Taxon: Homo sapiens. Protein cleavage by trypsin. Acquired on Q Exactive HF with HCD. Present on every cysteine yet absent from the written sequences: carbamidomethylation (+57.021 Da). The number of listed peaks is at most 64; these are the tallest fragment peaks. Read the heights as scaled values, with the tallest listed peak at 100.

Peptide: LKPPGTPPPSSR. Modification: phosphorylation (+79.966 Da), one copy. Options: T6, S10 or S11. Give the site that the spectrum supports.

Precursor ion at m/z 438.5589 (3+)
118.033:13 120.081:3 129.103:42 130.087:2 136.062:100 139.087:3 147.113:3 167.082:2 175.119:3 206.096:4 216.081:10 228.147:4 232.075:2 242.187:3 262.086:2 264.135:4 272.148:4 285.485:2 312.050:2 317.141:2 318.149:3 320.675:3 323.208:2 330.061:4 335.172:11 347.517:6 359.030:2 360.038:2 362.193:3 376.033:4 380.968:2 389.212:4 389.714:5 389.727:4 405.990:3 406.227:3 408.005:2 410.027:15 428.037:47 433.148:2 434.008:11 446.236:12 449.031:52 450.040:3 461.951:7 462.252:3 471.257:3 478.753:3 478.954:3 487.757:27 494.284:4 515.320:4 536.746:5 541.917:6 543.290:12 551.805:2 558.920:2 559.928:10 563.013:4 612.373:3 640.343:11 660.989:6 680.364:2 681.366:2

For y4 at 446.236, y5 at 543.290 and y6 at 640.343, T6 gives a match and placement on S10 gives none. y4 at 446.236, y5 at 543.290 and y6 at 640.343: consistent with T6, not with S11. The modified residue is T6: LKPPGT(ph)PPPSSR.

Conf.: very strong
Assigned peaks:
175.119 y1
446.236 y4
543.290 y5
272.148 y5(2+)
640.343 y6
320.675 y6(2+)
536.746 y10(2+)
242.187 b2
362.193 y7-H3PO4(2+)
487.757 y10-H3PO4(2+)
551.805 y11-H3PO4(2+)